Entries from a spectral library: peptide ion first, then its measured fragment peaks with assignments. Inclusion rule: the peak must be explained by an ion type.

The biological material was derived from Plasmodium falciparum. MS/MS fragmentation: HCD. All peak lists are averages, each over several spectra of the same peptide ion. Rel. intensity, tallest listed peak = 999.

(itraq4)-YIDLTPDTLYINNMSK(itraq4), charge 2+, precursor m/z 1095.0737
136.076 ... 129 <Imm-Y>, 145.108 ... 348 <tag ion>, 185.092 ... 36 <internal PD-CO>, 200.140 ... 25 <internal IN-CO>, 213.087 ... 55 <internal PD>, 215.139 ... 52 <internal LT>,
228.135 ... 57 <internal IN>, 229.093 ... 33 <internal NN>, 280.179 ... 86 <a1>, 291.216 ... 422 <y1>, 296.125 ... 36 <internal TPD-H2O>, 308.173 ... 346 <b1>,
314.135 ... 71 <internal TPD>, 378.248 ... 185 <y2>, 393.264 ... 31 <a2>, 421.258 ... 129 <b2>, 427.220 ... 37 <internal DLTP>, 509.287 ... 74 <y3>,
536.285 ... 999 <b3>, 590.284 ... 78 <internal PDTLY>, 621.374 ... 56 <a4>, 623.336 ... 111 <y4>, 649.369 ... 213 <b4>, 732.407 ... 138 <b5-H2O>,
737.375 ... 209 <y5>, 750.417 ... 82 <b5>, 833.436 ... 28 <y6-NH3>, 850.460 ... 120 <y6>, 1013.524 ... 100 <y7>, 1227.657 ... 40 <y9>,
1422.703 ... 28 <y11-NH3>, 1439.735 ... 133 <y11>
Confidence in the match: 99%

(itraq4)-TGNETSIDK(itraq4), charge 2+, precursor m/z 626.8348
145.107 ... 170 <tag ion>, 291.215 ... 999 <y1>, 406.242 ... 138 <y2>, 417.223 ... 133 <b3>, 519.330 ... 80 <y3>, 546.266 ... 252 <b4>,
606.367 ... 137 <y4>, 607.361 ... 101 <y4 iso1>, 617.829 ... 424 <p-H2O(2+)>, 647.314 ... 84 <b5>, 707.408 ... 214 <y5>, 734.346 ... 69 <b6>,
962.456 ... 262 <b8>, 1007.513 ... 84 <y8>
Confidence in the match: 99%

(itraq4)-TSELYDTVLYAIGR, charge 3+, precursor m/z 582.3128
102.055 ... 62 <Imm-E>, 136.076 ... 957 <Imm-Y>, 145.109 ... 85 <tag ion>, 158.093 ... 86 <y1-NH3>, 173.129 ... 77 <internal TV-CO>, 175.120 ... 220 <y1>,
201.124 ... 66 <internal TV>, 207.114 ... 67 <internal YA-CO>, 215.115 ... 132 <y2-NH3>, 232.141 ... 142 <y2>, 235.109 ... 117 <internal YA>, 246.158 ... 103 <b1>,
249.161 ... 147 <internal LY-CO>, 277.156 ... 114 <internal LY>, 279.099 ... 100 <internal YD>, 328.200 ... 91 <y3-NH3>, 345.226 ... 342 <y3>, 348.193 ... 133 <internal LYA>,
416.263 ... 555 <y4>, 434.241 ... 58 <a3>, 462.234 ... 518 <b3>, 547.324 ... 108 <a4>, 575.319 ... 838 <b4>, 579.328 ... 999 <y5>,
692.413 ... 838 <y6>, 710.387 ... 56 <a5>, 738.383 ... 242 <b5>, 791.482 ... 118 <y7>, 853.411 ... 424 <b6>, 892.531 ... 48 <y8>,
936.448 ... 368 <b7-H2O>, 954.459 ... 158 <b7>, 1035.517 ... 59 <b8-H2O>
Confidence in the match: 99%